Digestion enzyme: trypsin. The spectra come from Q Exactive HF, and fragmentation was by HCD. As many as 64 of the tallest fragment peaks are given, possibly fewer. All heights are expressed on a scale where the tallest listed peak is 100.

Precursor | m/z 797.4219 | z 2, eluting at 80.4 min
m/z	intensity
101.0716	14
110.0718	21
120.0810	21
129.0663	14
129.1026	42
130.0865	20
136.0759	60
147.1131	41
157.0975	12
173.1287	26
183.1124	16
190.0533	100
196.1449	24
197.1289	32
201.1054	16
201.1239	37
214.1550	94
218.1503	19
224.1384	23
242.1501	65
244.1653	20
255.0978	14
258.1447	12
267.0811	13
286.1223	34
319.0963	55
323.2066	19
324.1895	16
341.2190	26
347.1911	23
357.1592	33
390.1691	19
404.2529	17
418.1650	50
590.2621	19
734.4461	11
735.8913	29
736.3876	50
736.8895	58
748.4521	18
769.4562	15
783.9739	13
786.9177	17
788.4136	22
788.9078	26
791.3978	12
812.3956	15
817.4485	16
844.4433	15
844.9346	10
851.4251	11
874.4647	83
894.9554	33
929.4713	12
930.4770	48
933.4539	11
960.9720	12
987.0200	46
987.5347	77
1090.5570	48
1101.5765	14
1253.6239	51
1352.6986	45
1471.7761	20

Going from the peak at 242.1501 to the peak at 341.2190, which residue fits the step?
Observed 99.0689, residue mass 99.0684, matched to valine (V).

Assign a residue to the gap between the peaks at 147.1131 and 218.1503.
The distance between the peaks is 71.0372, which fits the residue mass of alanine (A), 71.0371.

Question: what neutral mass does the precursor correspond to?
The neutral mass is 1592.829 Da, from (m/z − 1.00728) × 2.

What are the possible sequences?
QIVYCIGGENLSVAK
Confidence: 99%
Close rivals: none in contention

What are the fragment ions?
101.0716 (a1), 129.1026 (y1-H2O), 130.0865 (y1-NH3), 136.0759 (imm Y), 147.1131 (y1), 201.1239 (y2-NH3), 214.1550 (a2), 218.1503 (y2), 224.1384 (b2-H2O), 242.1501 (b2), 258.1447 (int(SVA)), 267.0811 (int(YC)), 323.2066 (b3-H2O), 324.1895 (b3-NH3), 341.2190 (b3), 404.2529 (y4), 590.2621 (b5-NH3), 788.4136 (parent-H2O²⁺), 788.9078 (parent-NH3²⁺), 817.4485 (y8), 874.4647 (y9), 1090.5570 (y11), 1253.6239 (y12), 1352.6986 (y13)